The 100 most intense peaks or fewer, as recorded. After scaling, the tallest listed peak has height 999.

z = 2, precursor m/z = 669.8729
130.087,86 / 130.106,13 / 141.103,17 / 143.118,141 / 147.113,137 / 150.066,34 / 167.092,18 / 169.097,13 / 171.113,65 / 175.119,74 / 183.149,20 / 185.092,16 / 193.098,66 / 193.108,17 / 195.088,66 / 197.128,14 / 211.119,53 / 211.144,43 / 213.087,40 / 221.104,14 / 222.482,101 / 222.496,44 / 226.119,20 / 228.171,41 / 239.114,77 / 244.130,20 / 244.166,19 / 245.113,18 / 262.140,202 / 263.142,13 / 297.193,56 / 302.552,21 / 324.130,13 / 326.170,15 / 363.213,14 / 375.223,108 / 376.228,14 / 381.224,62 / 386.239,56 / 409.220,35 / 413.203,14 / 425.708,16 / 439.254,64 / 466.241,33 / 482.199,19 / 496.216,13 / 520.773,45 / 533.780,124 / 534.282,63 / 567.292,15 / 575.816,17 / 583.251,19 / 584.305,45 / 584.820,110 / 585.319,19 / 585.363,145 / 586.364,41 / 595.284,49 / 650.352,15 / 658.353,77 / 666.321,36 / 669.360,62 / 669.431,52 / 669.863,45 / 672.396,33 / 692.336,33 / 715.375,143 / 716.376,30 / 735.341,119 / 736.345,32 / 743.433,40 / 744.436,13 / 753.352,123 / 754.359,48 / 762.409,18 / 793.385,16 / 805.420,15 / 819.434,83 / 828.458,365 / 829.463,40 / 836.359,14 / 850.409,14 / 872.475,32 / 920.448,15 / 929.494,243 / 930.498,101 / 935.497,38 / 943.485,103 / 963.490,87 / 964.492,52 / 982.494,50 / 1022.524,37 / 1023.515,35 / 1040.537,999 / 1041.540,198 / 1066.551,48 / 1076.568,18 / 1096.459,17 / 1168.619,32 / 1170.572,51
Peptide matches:
  AVKPDLGPGISER	99%
Mods: none; Molecular formula: C58H99N17O19; Calculated monoisotopic mass: 1337.7303 Da; Mass error: +0.7 ppm; Backbone bonds with an ion: 7 of 12; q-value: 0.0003; From protein: Glutamyl-tRNA(Gln) amidotransferase subunit A (KK1_007022, A0A151U4X2); Residues: 294-306; Organism: Cajanus cajan; Measured neutral mass: 1337.731 Da
Peak identities: 175.119 is y_1, 658.353 is y_6, 715.375 is y_7, 828.458 is y_8, 943.485 is y_9, 1040.537 is y_10, 520.773 is y_10^2, 584.820 is y_11^2, 171.113 is b_2, 1022.524 is y_10-18, 1023.515 is y_10-17, 575.816 is y_11-18^2, 143.118 is a_2, 326.170 is internal-PDL, 585.319 is y_11^2 isotope, 716.376 is y_7 isotope, 829.463 is y_8 isotope, 1041.540 is y_10 isotope
Probably mixed in: GITHGEASPLLDK (2+), giving 147.113 is y_1, 262.140 is y_2, 375.223 is y_3, 409.220 is b_4, 466.241 is b_5, 585.363 is y_5, 595.284 is b_6, 666.321 is b_7, 672.396 is y_6, 743.433 is y_7, 753.352 is b_8, 850.409 is b_9, 872.475 is y_8, 929.494 is y_9, 963.490 is b_10, 1066.551 is y_10, 1076.568 is b_11

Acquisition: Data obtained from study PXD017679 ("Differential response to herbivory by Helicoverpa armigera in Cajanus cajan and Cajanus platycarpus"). Sampled organism(s): Cajanus cajan. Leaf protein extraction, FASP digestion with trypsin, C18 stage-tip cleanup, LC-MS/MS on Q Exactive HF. Experimental condition: material: leaf. The protein sample was treated with trypsin for digestion. MS used: Q Exactive HF.